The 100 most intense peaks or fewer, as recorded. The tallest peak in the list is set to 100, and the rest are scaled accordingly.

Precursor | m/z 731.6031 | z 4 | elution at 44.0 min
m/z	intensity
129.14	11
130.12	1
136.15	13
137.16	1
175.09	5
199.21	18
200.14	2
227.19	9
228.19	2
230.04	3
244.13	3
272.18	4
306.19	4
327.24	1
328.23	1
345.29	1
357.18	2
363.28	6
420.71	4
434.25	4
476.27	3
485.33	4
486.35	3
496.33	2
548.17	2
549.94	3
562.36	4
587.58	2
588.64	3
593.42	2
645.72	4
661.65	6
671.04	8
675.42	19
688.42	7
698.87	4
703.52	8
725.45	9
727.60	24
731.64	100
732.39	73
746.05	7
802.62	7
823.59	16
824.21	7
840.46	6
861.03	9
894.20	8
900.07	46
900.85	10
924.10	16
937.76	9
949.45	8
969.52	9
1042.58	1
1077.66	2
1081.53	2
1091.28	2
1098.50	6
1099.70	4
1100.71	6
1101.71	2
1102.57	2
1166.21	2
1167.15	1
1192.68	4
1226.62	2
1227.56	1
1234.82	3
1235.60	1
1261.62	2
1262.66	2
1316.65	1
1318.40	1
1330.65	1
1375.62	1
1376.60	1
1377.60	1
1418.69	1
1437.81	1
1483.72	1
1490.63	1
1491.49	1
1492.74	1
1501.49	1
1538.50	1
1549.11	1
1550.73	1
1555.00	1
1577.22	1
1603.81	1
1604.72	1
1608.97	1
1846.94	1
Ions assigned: y1 +R at 175.09; y2 +M at 306.19; y3 +K at 434.25; y4 +Q at 562.36; y5 +Y at 725.45; y5++ at 363.28; y6 +D at 840.46; y6++ at 420.71; y7 +E at 969.52; y7++ at 485.33; y8 +E at 1098.50; y8++ at 549.94; y9 +Y at 1261.62; y10 +N at 1375.62; y10++ at 688.42; y11 +D at 1490.63; y11++ at 746.05; y12 +I at 1603.81; y12++ at 802.62; y14 +NE at 1846.94; y14++ at 924.10; y18++ at 1166.21; y19++ +H at 1234.82; y21+++ +TQ at 900.07; y22+++ +L at 937.76; b2 +LL at 227.19; b3 +T at 328.23; b5 +QH at 593.42; b8 +ENI at 949.45; b9 +K at 1077.66; b17++ at 1042.58; y8-NH3 at 1081.53; b18-H2O++ at 1091.28; a2 at 199.21; y21-NH3+++ or y21-H2O+++ at 894.20; Imm-Y at 136.15; y9 M+1 at 1262.66; y10 M+1 at 1376.60; y11 M+1 at 1491.49; y12 M+1 at 1604.72
Hits:
  LLTQHENIKNEIDNYEEDYQKMR (prob. 99%)
Modified residues: none; Mass error: +0.5 ppm; Bonds covered: 19 of 22; Neutral mass: 2922.383 Da; Order taken from the database: E6-I8, N10-E11

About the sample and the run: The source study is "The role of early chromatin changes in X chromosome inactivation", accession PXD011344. organism=Mus musculus. Experimental condition: strain: TX1072 female embryonic stem cell line or derived clone; material: embryonic stem cell nuclear extract; extract: anti-FLAG immunoprecipitation, on-bead digest. The protein sample was treated with trypsin for digestion. Spectra were acquired by HCD fragmentation; the instrument was Orbitrap Fusion. Fragment tolerance: 0.5 m/z.